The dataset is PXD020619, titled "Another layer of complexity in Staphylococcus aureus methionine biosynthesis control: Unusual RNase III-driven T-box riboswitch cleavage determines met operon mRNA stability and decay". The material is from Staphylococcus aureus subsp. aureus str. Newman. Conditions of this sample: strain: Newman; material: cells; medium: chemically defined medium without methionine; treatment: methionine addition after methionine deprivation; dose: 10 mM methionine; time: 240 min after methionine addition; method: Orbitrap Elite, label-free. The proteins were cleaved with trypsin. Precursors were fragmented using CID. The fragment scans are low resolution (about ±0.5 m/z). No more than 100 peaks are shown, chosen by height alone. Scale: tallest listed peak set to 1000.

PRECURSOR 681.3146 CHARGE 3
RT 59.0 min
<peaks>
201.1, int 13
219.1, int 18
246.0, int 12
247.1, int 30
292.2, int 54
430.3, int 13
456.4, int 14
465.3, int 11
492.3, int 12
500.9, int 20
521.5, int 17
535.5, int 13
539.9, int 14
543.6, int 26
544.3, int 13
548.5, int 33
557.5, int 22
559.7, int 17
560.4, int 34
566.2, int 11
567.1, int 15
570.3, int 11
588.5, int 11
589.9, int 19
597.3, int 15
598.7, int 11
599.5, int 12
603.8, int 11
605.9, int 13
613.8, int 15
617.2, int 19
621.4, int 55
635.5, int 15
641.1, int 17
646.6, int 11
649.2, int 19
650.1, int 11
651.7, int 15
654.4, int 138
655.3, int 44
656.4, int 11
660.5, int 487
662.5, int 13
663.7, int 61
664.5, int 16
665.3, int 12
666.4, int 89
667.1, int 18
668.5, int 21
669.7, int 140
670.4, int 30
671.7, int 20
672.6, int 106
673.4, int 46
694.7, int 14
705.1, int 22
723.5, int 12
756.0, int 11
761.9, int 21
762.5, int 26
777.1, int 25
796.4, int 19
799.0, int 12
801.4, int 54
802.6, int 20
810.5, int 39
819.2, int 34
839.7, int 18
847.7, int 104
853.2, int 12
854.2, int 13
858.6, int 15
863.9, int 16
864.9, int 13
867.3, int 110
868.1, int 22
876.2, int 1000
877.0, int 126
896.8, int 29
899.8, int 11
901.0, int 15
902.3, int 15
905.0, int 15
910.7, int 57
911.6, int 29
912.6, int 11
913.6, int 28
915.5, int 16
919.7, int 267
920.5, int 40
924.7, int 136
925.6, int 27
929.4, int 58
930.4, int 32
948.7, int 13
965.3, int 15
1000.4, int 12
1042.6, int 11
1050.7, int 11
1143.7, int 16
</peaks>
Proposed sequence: (+57.02)-FSGGNNAGHTIQFGGETYK - likely
What each peak is: [(654.4, "y6"), (801.4, "y7"), (929.4, "y8"), (669.7, "y12^2+"), (761.9, "y14^2+"), (819.2, "y15^2+"), (847.7, "y16^2+"), (876.2, "y17^2+"), (919.7, "y18^2+"), (500.9, "b10^2+"), (557.5, "b11^2+"), (621.4, "b12^2+"), (660.5, "y12-H2O^2+"), (548.5, "b11-H2O^2+"), (867.3, "b17^2+ or y17-H2O^2+"), (655.3, "y6 iso1"), (802.6, "y7 iso1"), (930.4, "y8 iso1")]